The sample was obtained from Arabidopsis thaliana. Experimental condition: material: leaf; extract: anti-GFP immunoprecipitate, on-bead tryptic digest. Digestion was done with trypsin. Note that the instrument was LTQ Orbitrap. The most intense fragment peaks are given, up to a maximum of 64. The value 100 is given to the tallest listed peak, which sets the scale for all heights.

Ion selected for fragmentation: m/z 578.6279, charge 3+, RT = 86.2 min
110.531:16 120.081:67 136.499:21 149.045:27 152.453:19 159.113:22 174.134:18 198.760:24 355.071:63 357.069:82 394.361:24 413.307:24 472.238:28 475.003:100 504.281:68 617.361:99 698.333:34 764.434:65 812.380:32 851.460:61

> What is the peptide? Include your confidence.
KLDDPENASFLESIR
Conf.: firm, 99%

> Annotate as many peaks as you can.
m/z 120.081: imm(F)
m/z 472.238: b4
m/z 504.281: y4
m/z 617.361: y5
m/z 698.333: b6
m/z 764.434: y6
m/z 812.380: b7
m/z 851.460: y7

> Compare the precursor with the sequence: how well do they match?
theoretical_mz=578.6283; error=-0.8 ppm.